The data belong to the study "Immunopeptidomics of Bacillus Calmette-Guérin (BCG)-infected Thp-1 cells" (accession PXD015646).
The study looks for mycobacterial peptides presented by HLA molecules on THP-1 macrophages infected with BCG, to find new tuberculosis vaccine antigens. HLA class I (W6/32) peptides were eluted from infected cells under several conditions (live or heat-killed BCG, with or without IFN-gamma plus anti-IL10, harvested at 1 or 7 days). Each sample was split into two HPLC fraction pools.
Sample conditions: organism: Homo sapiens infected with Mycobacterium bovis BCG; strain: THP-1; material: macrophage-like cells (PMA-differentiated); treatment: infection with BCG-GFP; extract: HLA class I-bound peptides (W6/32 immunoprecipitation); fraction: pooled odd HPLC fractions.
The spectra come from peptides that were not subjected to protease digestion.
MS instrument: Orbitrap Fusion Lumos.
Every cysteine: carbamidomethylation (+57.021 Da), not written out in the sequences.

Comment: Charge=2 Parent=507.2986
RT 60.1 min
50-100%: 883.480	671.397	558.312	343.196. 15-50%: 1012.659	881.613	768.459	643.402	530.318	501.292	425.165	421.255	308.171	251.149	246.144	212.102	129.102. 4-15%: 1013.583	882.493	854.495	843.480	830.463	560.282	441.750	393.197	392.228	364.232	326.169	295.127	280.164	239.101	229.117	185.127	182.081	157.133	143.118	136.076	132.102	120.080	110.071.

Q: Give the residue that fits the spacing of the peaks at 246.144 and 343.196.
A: Gap 97.052: proline (P), residue mass 97.053.

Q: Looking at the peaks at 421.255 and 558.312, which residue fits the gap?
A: The residue mass of histidine (H) is 137.059, which matches the gap of 137.057.

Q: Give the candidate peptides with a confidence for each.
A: GLHLHIPNI
P(correct): 99%

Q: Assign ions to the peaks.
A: 671.397 (b6) | 558.312 (b5) | 343.196 (y3) | 643.402 (a6) | 212.102 (int. PN) | 530.318 (a5) | 308.171 (b3) | 421.255 (b4) | 246.144 (y2) | 501.292 (int. LHLH) | 251.149 (int. LH) | 441.750 (b8²⁺) | 326.169 (y3-NH3) | 143.118 (a2) | 110.071 (immonium H) | 229.117 (y2-NH3) | 364.232 (int. LHL) | 1013.583 (p) | 854.495 (a8) | 132.102 (y1) | 882.493 (b8) | 843.480 (y7)

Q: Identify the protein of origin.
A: Solute carrier family 15 member 3 (SLC15A3, Q8IY34, Homo sapiens), residues 341 to 349.

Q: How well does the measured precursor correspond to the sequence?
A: From the calculated m/z, 507.2982, an error of +0.8 ppm follows.

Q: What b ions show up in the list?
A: b3, b4, b5, b6 and b8.

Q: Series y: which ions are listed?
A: y1, y2, y3 and y7.